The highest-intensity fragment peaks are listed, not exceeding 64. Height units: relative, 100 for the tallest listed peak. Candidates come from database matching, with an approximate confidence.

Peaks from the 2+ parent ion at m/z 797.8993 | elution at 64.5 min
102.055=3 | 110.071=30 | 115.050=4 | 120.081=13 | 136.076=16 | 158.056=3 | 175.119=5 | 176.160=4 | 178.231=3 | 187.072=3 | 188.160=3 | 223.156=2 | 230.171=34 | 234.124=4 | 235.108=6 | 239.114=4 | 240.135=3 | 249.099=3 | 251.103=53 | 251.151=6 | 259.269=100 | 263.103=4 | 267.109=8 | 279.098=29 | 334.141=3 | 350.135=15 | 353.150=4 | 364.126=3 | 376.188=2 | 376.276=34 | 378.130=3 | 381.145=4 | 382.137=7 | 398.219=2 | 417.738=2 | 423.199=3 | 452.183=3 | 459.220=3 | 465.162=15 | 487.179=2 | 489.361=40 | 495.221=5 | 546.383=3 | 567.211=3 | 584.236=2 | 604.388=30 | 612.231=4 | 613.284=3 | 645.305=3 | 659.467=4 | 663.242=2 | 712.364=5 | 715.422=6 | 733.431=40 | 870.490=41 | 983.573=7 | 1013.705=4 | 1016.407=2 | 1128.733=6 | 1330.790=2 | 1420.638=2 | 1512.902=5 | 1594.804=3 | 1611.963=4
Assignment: DYADFLHEDLK(+229.16)
Chance of being right: 0.99
Modified residues: a TMT 6/10/11-plex tag on K11
Chemical formula: C70[13C]4H108N15[15N]O23
Theoretical neutral mass: 1593.7878 Da
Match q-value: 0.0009
Protein match: Small ribosomal subunit protein uS3 (rpsC, P21465)
Taxon: Bacillus subtilis
Neutral mass: 1593.784 Da
Annotation: E immonium 102.055 | H immonium 110.071 | F immonium 120.081 | Y immonium 136.076 | int(AD) 187.072 | int(LH-28) 223.156 | intact tag 230.171 | int(YA) 235.108 | int(HE-28) 239.114 | int(HE-18) 249.099 | a2 251.103 | int(LH) 251.151 | int(DF) 263.103 | int(HE) 267.109 | b2 279.098 | int(ADF) 334.141 | b3 350.135 | int(HED-18) 364.126 | int(DFL) 376.188 | y1 376.276 | int(HED) 382.137 | int(FLH) 398.219 | b4 465.162 | y2 489.361 | int(LHED) 495.221 | a5 584.236 | y3 604.388 | b5 612.231 | y4-18 715.422 | y4 733.431 | y5 870.490 | y6 983.573 | prec 1594.804

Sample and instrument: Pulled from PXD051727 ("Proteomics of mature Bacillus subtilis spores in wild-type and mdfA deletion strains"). Sample: Bacillus subtilis PY79. Conditions of this sample: strain: PY79; material: mature spores; extract: high pH reversed-phase peptide fraction; fraction: 1. Peptides were generated by digestion with trypsin. The experiment used Orbitrap Fusion as its mass spectrometer.